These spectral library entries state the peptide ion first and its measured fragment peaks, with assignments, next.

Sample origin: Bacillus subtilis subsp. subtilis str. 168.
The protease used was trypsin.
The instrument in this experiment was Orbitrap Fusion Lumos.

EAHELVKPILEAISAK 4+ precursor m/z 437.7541
1) 147.113(1816) "y1"
2) 157.133(802) "internal-AI-CO"
3) 178.280(2066)
4) 183.149(2148) "internal-PI-CO"
5) 185.128(341) "internal-AI"
6) 209.637(1433) "y4++"
7) 211.144(1300) "internal-PI"
8) 218.150(1705) "y2"
9) 243.134(325) "internal-EL"
10) 245.155(1369) "y5++"
11) 254.150(321)
12) 268.166(320)
13) 300.671(427) "y6-H2O++"
14) 305.182(9999) "y3"
15) 320.135(461) "b3-H2O"
16) 324.228(549) "internal-PIL"
17) 324.527(1131)
18) 338.146(596) "b3"
19) 339.239(1153) "internal-KPI"
20) 368.560(311)
21) 414.902(302)
22) 415.237(528)
23) 418.266(5297) "y4"
24) 420.571(516) "b11+++"
25) 428.749(482)
26) 433.252(1697) "p-H2O++++"
27) 433.503(1996) "p-H2O++++ isotope"
28) 443.743(606) "b8-H2O++"
29) 449.178(927) "b4-H2O"
30) 451.759(449)
31) 452.323(1496) "internal-KPIL"
32) 452.748(294) "b8++"
33) 467.188(618) "b4"
34) 486.288(1424)
35) 489.303(8979) "y5"
36) 495.293(900)
37) 500.285(9125) "b9-H2O++"
38) 509.290(2492) "b9++"
39) 540.322(320) "y15+++"
40) 542.829(1072)
41) 551.834(326)
42) 552.336(486)
43) 556.827(5073) "b10-H2O++"
44) 562.262(1632) "b5-H2O"
45) 565.832(2610) "b10++"
46) 580.273(1039) "b5"
47) 581.366(616)
48) 600.335(2510) "y6-H2O"
49) 607.350(449)
50) 616.356(319)
51) 618.346(4589) "y6"
52) 621.348(3359) "b11-H2O++"
53) 630.353(2113) "b11++"
54) 643.372(401)
55) 647.862(330)
56) 652.404(458)
57) 656.867(2546) "b12-H2O++"
58) 661.330(3525) "b6-H2O"
59) 665.872(2141) "b12++"
60) 679.341(1844) "b6"
61) 789.425(289) "b7-H2O"
62) 807.435(424) "b7"
63) 902.509(582)
64) 920.520(308)
Estimated confidence: near certain